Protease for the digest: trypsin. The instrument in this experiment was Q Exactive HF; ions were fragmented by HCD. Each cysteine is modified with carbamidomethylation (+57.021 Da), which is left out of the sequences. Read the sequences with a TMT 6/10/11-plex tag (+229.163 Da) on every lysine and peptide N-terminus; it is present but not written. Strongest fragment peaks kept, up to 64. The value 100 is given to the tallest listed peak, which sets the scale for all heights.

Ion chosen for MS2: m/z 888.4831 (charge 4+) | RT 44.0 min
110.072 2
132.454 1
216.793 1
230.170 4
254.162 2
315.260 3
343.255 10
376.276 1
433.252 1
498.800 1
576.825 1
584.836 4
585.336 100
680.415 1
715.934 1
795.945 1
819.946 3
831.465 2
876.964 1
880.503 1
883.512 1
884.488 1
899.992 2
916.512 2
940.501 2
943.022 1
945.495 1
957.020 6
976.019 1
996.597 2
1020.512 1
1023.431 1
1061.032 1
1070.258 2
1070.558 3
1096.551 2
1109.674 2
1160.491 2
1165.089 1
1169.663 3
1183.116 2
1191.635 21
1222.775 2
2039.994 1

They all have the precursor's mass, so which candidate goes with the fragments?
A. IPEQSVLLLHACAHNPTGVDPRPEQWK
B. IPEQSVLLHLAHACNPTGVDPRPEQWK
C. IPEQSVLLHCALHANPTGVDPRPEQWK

A, namely IPEQSVLLLHACAHNPTGVDPRPEQWK.

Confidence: 99%
Peak annotations: H immonium (110.072), intact tag (230.170), int(PR) (254.162), a1 (315.260), b1 (343.255), y1 (376.276), y7-NH3^2 (576.825), y7^2 (585.336), b10^2 (680.415), b11^2 (715.934), b12^2 (795.945), y12^2 (819.946), b13^2 (831.465), y13^2 (876.964), b6 (883.512), b14^2 (899.992), y5 (916.512), y14^2 (945.495), b15^2 (957.020), b7 (996.597), y16^2 (1061.032), y17^2 (1096.551), b8 (1109.674), y18^2 (1165.089), y7 (1169.663), b20-NH3^2 (1183.116), b20^2 (1191.635), b9 (1222.775)